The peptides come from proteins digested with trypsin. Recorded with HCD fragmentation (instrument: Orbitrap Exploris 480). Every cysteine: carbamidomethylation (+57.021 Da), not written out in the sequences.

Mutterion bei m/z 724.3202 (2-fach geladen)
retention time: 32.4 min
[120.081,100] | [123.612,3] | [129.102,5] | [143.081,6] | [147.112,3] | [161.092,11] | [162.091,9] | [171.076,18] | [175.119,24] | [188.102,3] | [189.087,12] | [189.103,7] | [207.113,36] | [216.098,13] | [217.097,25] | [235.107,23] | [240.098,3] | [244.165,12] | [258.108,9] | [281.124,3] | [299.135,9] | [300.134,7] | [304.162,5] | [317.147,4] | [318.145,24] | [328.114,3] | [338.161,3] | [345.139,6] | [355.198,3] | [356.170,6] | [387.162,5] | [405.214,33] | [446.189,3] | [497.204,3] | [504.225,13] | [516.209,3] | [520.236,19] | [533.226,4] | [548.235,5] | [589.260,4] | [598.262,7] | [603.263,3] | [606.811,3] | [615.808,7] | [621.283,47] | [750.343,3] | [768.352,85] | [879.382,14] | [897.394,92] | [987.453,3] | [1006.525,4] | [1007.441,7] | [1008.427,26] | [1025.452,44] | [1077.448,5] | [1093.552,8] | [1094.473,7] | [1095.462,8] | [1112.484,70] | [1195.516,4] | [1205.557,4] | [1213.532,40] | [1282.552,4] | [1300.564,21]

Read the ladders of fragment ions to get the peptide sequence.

In neutral form, the 2+ precursor at m/z 724.3202 has a mass of 1446.626 Da.

y ladder (C-terminus first), start = water + proton (19.018):
y1 175.119: +156.101 = R
y2 304.162: +129.043 = E
y4 520.236: +216.074 = possibly D + T, or E + S
y5 621.283: +101.047 = T
y6 768.352: +147.069 = F
y7 897.394: +129.042 = E
y8 1025.452: +128.058 = Q
y9 1112.484: +87.032 = S
y10 1213.532: +101.048 = T
y11 1300.564: +87.032 = S
Between the last y ion and the whole peptide (MH+): 147.07 = F

That gives FSTSQEFT<gap 216.074>ER; these steps do not settle the rest.

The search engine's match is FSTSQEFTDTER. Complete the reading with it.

- DT: calculated 216.075, observed 216.074
Calculated mass 1446.626 Da; observed 1446.626 Da.

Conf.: 99%
Explained peaks: F immonium 120.081 | internal ST-CO 161.092 | internal ST-H2O 171.076 | y1 175.119 | internal SQ-CO 188.102 | internal ST 189.087 | a2 207.113 | internal SQ 216.098 | b2-H2O 217.097 | b2 235.107 | internal QE-H2O 240.098 | internal QE 258.108 | internal TSQ-H2O 299.135 | y2 304.162 | internal TSQ 317.147 | b3-H2O 318.145 | internal SQE 345.139 | internal TSQE 446.189 | y8-H2O 2+ 504.225 | y4 520.236 | y9-NH3 2+ 548.235 | y10-H2O 2+ 598.262 | y5 621.283 | y6-H2O 750.343 | y6 768.352 | y7-H2O 879.382 | y7 897.394 | y8-H2O 1007.441 | y8-NH3 1008.427 | y8 1025.452 | y9-H2O 1094.473 | y9-NH3 1095.462 | y9 1112.484 | y10-H2O 1195.516 | y10 1213.532 | y11-H2O 1282.552 | y11 1300.564